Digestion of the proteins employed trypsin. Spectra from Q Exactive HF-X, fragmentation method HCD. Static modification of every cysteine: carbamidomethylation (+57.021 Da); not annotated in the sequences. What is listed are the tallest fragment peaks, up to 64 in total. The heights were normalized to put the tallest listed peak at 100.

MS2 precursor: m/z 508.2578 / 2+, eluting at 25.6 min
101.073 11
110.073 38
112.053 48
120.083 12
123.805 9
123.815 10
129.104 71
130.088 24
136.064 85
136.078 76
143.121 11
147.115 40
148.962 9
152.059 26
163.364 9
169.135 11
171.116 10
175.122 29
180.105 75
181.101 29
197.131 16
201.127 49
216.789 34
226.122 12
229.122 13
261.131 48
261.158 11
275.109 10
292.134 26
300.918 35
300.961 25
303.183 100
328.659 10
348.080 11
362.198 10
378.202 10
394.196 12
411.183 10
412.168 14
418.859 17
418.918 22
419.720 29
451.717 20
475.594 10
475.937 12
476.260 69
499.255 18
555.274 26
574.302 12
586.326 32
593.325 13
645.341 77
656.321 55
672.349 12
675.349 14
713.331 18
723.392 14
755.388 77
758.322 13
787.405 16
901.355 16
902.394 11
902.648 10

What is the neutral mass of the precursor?
Neutral mass = 2 × (m/z − 1.00728) = 1014.501 Da.

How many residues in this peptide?
8 residues in total.

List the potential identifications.
IM[Oxidation]VTHDQR (99%)

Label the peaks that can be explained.
101.07,immonium Q
110.07,immonium H
175.12,y1
197.13,b2-CH4SO
261.13,b2
303.18,y2
328.66,y5²⁺
378.20,y6²⁺
419.72,y7-CH4SO²⁺
451.72,y7²⁺
476.26,parent-CH4SO²⁺
499.26,parent-H2O²⁺
555.27,y4
656.32,y5
713.33,b6
755.39,y6